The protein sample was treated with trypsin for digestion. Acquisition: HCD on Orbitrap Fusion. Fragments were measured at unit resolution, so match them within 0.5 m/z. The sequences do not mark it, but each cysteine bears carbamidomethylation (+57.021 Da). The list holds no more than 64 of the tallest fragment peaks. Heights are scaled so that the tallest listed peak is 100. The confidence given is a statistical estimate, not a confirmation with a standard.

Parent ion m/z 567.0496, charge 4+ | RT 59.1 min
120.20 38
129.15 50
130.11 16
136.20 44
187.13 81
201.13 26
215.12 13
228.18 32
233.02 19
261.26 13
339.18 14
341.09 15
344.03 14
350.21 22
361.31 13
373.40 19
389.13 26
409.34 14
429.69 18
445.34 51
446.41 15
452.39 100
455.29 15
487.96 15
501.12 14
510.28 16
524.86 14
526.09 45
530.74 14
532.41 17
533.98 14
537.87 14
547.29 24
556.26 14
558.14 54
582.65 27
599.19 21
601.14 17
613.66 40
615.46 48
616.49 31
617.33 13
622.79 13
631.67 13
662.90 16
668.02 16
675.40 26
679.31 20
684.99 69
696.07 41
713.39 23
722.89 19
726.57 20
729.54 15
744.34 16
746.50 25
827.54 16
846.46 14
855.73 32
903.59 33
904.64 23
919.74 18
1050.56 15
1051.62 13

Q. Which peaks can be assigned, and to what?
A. y4 (556.26); y7 +PIH (903.59); y7++ (452.39); y8 +F (1050.56); y8++ (526.09); y9++ +L (582.65); y11+++ +AV (445.34); y12++ +G (696.07); b4 (547.29); b5 +Q (675.40); b6 +A (746.50); b15++ (855.73); a1 (129.15); imm(F) (120.20); y7 isotope (904.64); y8 isotope (1051.62)

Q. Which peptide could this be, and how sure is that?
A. RDQFQAEGAVLFPIHHMIR (confidence 0.99)

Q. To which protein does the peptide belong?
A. Cell envelope integrity EipB family protein (KEC54_26970, A0AAX3WHH1), residues 145 to 163; number of other genes with the same peptide: 2.

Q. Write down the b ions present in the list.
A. b4, b5, b6 and b15.

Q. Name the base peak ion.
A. Peak m/z 452.39 -> y7++: the last 7 residues (PIHHMIR), charge 2+.

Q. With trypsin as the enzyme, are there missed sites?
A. Cleavage did not occur after R1; the total is 1.